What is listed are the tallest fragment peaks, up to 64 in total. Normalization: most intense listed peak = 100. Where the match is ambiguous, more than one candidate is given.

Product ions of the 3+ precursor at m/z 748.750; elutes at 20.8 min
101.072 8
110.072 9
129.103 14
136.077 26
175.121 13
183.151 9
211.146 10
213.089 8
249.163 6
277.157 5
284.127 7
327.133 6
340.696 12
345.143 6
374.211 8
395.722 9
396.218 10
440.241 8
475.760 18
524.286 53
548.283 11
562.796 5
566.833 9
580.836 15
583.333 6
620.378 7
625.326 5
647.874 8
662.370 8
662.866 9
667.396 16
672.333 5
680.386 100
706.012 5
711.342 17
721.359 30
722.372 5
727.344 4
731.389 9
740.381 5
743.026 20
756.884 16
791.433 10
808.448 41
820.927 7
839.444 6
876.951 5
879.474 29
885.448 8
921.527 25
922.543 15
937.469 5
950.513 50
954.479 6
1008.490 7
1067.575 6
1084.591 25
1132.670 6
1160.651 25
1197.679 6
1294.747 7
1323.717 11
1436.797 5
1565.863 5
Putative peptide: LARPASAPDAPIYIQPGLTHR (0.99)
Formula: C101H162N30O28
Monoisotopic mass: 2243.2175 Da
Intensity explained: 71%
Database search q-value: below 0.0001
Source protein: RmlC-like jelly roll fold (DEACI_1333, A0A8S0XBB3)
Location: 159-179
Organism: Acididesulfobacillus acetoxydans
Precursor neutral mass: 2243.228 Da
Stretches of unproven order: L1-A7, P8-D9, G17-H20
Annotation:
175.121  y1
583.333  y5
680.386  y6
340.696  y6²⁺
808.448  y7
921.527  y8
1084.591  y9
1197.679  y10
1294.747  y11
647.874  y11²⁺
667.396  b7
879.474  b9
440.241  b9²⁺
950.513  b10
475.760  b10²⁺
524.286  b11²⁺
1160.651  b12
580.836  b12²⁺
1323.717  b13
662.370  b13²⁺
1436.797  b14
791.433  y7-NH3
395.722  y7-H2O²⁺
396.218  y7-NH3²⁺
1067.575  y9-NH3
374.211  b8-NH3²⁺
183.151  internal PI-CO
211.146  internal PI
213.089  internal PD
249.163  internal IY-CO
277.157  internal IY
284.127  internal APD
101.072  immonium Q
110.072  immonium H
136.077  immonium Y
662.866  b13²⁺ isotope

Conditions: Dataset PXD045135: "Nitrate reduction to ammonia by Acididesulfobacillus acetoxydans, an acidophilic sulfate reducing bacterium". The sample was taken from Acididesulfobacillus acetoxydans. Conditions of this sample: strain: DSM 29876; material: cells; medium: anoxic basal medium with glycerol and yeast extract; time: mid-exponential phase; treatment: nitrate as electron acceptor (20 mM nitrate). Digestion was done with trypsin. Spectra were recorded on Orbitrap Exploris 480 using HCD fragmentation.